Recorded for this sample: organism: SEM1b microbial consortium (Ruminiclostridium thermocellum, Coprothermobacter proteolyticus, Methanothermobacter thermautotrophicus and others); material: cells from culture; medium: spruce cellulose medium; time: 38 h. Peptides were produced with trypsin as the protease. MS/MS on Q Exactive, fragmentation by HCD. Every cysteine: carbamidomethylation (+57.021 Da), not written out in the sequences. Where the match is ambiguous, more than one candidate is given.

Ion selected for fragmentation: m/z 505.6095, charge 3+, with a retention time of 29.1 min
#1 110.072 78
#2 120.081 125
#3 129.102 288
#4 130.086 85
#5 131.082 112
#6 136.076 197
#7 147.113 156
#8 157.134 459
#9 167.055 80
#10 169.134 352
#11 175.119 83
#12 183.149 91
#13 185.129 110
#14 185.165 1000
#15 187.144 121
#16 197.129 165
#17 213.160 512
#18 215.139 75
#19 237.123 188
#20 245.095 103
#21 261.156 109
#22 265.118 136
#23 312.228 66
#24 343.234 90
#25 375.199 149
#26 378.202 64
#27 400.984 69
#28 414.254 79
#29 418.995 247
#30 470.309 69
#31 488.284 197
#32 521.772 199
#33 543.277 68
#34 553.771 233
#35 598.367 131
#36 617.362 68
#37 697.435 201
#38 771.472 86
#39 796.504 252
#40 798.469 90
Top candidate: VLPVPM[+15.9949]M[+15.9949]NIINGGK, probability 70% / VLPVPM[+15.9949]M[+15.9949]NILNGGK, probability 20%
Mass alone cannot separate the I and L versions.
Precursor neutral mass: 1513.807 Da
Peak annotations (top candidate): y1-H2O = 129.10, y1-NH3 = 130.09, y3²⁺ = 131.08, y1 = 147.11, a2 = 185.17, b2 = 213.16, y3 = 261.16, y4 = 375.20, y5 = 488.28, y10-CH4SO²⁺ = 521.77, y10²⁺ = 553.77